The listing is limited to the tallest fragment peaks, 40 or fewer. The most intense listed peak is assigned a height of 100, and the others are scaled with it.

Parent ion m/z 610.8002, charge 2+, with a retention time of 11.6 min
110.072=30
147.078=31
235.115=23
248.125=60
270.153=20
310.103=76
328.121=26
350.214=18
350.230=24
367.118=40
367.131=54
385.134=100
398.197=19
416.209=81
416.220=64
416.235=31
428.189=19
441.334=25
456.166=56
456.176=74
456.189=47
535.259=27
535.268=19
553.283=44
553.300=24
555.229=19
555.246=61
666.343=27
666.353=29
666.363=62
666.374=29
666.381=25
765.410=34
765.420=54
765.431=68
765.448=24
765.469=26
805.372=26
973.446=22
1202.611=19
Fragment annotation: 147.08: y1 +Q | 248.13: y2 +T | 416.21: y4 +PA | 553.28: y5 +H | 666.35: y6 +I | 765.42: y7 +V | 385.13: b4 | 456.18: b5 +A | 555.25: b6 +V | 805.37: b8 +IH | 398.20: y4-H2O | 535.26: y5-H2O | 310.10: b3-H2O | 367.13: b4-H2O | 110.07: imm H
Candidate peptides:
1) (pyro)-QESGAVIHPATQ 0.99
Elemental formula: C52H81N15O19
Calculated mass: 1219.5833 Da
Bond coverage: 7 of 11
Source protein: Tumor necrosis factor receptor superfamily member 19 (TNFRSF19, Q9NS68)
Position in protein: 400-411
Organism: Homo sapiens
Measured neutral mass: 1219.586 Da

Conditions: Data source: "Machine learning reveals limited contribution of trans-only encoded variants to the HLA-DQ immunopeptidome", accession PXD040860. The sample under study is from Homo sapiens. Protease: none. Instrument of acquisition: TripleTOF 5600.